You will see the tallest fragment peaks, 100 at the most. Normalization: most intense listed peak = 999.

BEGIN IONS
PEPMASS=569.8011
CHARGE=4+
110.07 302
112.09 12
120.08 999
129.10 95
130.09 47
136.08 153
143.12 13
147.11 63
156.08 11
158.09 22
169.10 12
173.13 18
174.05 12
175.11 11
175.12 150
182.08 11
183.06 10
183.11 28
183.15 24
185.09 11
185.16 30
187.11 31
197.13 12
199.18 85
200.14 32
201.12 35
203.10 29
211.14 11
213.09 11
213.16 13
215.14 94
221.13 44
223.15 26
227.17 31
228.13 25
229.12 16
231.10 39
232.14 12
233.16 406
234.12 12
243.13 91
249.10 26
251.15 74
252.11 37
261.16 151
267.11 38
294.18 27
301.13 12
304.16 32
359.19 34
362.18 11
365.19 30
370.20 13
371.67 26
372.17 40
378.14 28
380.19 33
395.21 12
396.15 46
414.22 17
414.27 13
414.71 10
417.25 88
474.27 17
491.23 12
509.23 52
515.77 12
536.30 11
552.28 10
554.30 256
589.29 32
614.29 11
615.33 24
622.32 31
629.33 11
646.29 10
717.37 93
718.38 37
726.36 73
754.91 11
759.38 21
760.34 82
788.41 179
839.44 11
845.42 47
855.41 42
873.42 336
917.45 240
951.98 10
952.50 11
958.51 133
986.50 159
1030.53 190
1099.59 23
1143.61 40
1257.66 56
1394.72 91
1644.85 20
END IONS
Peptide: FLIEEHLHNILEAYHLER (prob. 99%)
Mods: none
Matched intensity: 70%
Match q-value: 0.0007
Precursor neutral mass: 2275.175 Da
Annotation:
ion	m/z
imm F	120.08
a2	233.16
imm H	110.07
y4	554.30
y7	917.45
y8	1030.53
y6	788.41
imm Y	136.08
b2	261.16
y1	175.12
internal-IE-CO	215.14
y5	717.37
internal-IE	243.13
y11	1394.72
y3	417.25
internal-LI-CO	199.18
internal-HL	251.15
y10	1257.66
internal-IEEH	509.23
internal-EEH	396.15
y9	1143.61
internal-AYH	372.17
internal-EH	267.11
internal-HN	252.11
y5²⁺	359.19
internal-EHL	380.19
y2	304.16
internal-NI-CO	200.14
internal-LI	227.17
internal-LHN	365.19
internal-EEH-H2O	378.14
internal-EH-H2O	249.10
internal-HL-CO	223.15
internal-NI	228.13
b10-NH3²⁺	615.33
y1-NH3	158.09
y13	1644.85
internal-YH	301.13
y8²⁺	515.77
imm R-NH3	112.09
internal-EHL-H2O	362.18
y10²⁺	629.33
y15²⁺	951.98

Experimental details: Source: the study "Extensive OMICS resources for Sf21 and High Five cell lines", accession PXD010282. The study covers Spodoptera frugiperda and Trichoplusia ni. Digest: trypsin. Peaks come from MaxQuant's processed lists, in which most multiply charged fragments are given as 1+.